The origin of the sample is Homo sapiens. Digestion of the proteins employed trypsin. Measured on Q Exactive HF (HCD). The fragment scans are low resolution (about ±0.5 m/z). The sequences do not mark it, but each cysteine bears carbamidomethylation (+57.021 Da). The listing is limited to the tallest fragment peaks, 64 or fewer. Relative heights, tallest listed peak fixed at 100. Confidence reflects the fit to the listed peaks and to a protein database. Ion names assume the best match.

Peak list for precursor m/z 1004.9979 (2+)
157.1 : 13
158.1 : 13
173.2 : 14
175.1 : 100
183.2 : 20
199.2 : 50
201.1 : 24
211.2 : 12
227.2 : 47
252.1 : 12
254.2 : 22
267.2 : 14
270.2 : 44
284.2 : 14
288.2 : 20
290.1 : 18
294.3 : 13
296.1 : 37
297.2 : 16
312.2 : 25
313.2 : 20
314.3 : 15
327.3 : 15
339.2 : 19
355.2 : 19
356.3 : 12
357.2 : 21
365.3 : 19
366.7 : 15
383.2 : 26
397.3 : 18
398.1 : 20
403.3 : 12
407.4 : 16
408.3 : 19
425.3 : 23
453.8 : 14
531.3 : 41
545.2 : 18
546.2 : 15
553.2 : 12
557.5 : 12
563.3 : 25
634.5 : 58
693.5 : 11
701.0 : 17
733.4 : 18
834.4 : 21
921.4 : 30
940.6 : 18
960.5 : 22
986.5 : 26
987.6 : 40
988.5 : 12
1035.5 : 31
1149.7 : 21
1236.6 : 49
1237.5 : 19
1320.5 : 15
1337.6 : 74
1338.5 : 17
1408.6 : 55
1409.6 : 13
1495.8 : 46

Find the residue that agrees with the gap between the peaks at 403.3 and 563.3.
Between the peaks lies a gap of 160.0, matching cysteine (C) with carbamidomethylation, for which the residue mass is 160.0.

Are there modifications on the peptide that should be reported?
Modifications to report: none.

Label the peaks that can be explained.
175.1  y1 +R
290.1  y2 +D
403.3  y3 +I
563.3  y4 +C
634.5  y5 +A
733.4  y6 +V
834.4  y7 +T
921.4  y8 +S
1035.5  y9 +N
1149.7  y10 +N
1236.6  y11 +S
1337.6  y12 +T
1408.6  y13 +A
1495.8  y14 +S
227.2  b2 +LL
157.1  y1-H2O
545.2  y4-H2O
296.1  b3-H2O
383.2  b4-H2O
199.2  a2
1237.5  y11 iso1
1338.5  y12 iso1
1409.6  y13 iso1

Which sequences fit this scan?
1) LLSSLSATSNNSTVACIDR | 99%

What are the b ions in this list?
b2.

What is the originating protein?
Epidermal growth factor receptor (EGFR, P00533), residues 1034 to 1052.